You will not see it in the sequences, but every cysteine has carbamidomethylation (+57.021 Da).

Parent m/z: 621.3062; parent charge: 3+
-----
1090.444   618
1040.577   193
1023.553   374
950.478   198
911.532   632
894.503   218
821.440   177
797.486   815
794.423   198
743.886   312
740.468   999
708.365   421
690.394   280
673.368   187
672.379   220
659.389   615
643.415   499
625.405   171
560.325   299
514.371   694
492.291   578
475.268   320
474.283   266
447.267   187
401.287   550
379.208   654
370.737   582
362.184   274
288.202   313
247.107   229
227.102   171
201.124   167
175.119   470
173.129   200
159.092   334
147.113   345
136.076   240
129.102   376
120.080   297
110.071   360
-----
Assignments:
147.113 → y1 +K
560.325 → y4 +NWL
659.389 → y5 +V
708.365 → y12^2
743.886 → y13^2 +A
1090.444 → b10
129.102 → y1-18
247.107 → a2
136.076 → immonium Y
159.092 → immonium W
Candidates: {"(pyro)-EYTAGREADDIVNWLK": 0.40}

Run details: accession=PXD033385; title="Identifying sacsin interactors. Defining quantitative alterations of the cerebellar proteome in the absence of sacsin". The study covers Homo sapiens and Mus musculus. Sample details: strain: C57BL/6; material: cerebellum; genotype: Sacs knockout; extract: whole tissue lysate (8 M urea); method: Orbitrap Exploris 480. Digestion enzyme: trypsin. Fragmentation was done with HCD.